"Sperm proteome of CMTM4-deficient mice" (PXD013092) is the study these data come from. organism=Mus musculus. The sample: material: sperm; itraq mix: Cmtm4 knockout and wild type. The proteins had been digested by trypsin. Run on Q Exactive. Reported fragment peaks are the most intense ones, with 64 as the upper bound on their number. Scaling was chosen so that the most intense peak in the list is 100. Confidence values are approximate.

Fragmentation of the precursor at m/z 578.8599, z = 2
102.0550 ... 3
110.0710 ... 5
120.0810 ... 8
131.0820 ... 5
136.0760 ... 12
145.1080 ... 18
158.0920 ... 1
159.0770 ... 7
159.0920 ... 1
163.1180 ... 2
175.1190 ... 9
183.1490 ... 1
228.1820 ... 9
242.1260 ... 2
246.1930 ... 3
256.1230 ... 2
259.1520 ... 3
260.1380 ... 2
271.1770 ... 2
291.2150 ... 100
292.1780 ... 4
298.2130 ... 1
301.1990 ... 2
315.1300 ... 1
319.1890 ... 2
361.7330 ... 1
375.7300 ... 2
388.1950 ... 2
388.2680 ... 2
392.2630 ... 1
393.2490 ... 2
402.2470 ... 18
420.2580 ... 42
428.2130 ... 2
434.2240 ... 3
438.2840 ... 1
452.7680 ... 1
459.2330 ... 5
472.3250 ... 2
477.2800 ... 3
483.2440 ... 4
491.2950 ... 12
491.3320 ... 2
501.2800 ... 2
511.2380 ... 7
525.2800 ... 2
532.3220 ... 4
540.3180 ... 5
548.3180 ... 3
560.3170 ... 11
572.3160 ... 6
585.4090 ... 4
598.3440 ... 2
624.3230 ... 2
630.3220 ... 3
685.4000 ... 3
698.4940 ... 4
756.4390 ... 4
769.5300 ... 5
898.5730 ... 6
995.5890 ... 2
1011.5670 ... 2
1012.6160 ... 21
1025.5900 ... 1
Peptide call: [+144.1021]-NEALIALLR
Conf.: 90%
Elemental formula: C49[13C]3H93N14[15N]O14; Monoisotopic mass: 1155.7097 Da; Matched intensity: 19%; Protein match: Plastin-2 (Lcp1, Q61233); Location: 245-253
What each peak is: y1 175.1190; y4 472.3250; y5 585.4090; y6 698.4940; y7 769.5300; y8 898.5730; b1 259.1520; b2 388.1950; b3 459.2330; b4 572.3160; b5 685.4000; b6 756.4390; y1-NH3 158.0920; y2-NH3 271.1770; Imm-E 102.0550; cleaved tag 145.1080